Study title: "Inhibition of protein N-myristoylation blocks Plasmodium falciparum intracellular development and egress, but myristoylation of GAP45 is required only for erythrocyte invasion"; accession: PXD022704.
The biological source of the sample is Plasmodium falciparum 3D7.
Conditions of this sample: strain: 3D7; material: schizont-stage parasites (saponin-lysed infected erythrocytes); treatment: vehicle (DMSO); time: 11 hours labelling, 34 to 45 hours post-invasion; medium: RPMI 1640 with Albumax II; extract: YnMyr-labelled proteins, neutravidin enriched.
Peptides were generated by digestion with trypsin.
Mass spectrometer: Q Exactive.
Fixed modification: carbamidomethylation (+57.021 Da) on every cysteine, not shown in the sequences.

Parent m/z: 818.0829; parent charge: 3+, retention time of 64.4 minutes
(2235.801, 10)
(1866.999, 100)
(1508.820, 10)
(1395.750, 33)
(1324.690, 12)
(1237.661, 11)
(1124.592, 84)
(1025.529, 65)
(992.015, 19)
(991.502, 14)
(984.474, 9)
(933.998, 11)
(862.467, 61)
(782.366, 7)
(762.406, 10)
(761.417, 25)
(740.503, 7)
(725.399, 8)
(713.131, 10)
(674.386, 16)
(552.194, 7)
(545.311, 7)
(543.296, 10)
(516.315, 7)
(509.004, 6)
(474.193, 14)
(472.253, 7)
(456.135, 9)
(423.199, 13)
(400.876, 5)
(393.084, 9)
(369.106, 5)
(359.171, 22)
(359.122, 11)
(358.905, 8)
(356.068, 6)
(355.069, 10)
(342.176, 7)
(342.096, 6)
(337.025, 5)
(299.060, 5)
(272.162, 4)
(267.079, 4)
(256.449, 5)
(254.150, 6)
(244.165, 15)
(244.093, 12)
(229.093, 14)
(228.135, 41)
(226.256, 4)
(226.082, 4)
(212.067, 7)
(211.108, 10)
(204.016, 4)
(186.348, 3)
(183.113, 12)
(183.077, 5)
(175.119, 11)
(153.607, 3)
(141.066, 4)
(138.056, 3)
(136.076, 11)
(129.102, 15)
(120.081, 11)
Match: INNEDPNFIASIVYTSGTSGKPK, near certain, 99%
Modifications: none
Elemental formula: C108H170N28O37
Error: -0.5 ppm
Intensity explained: 72%
Bond coverage: 15 of 22
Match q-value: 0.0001
Order not fixed by the main ion series: I1-N2, P6-F8, G17-T18, S19-K21, P22-K23
Annotated peaks:
- immonium F, 120.08
- y1-H2O, 129.10
- immonium Y, 136.08
- b2-NH3, 211.11
- internal NE-H2O, 226.08
- b2, 228.14
- internal NN, 229.09
- internal NE, 244.09
- y2, 244.17
- internal IAS-H2O, 254.15
- internal IAS, 272.16
- b3, 342.18
- internal NED, 359.12
- internal PNF, 359.17
- internal PNFI, 472.25
- y5, 516.32
- internal PNFIA, 543.30
- y7, 674.39
- y8, 761.42
- y9, 862.47
- y18²⁺, 934.00
- y19²⁺, 991.50
- y10, 1025.53
- y11, 1124.59
- y12, 1237.66
- y13, 1324.69
- y14, 1395.75
- y15, 1508.82
- y18, 1867.00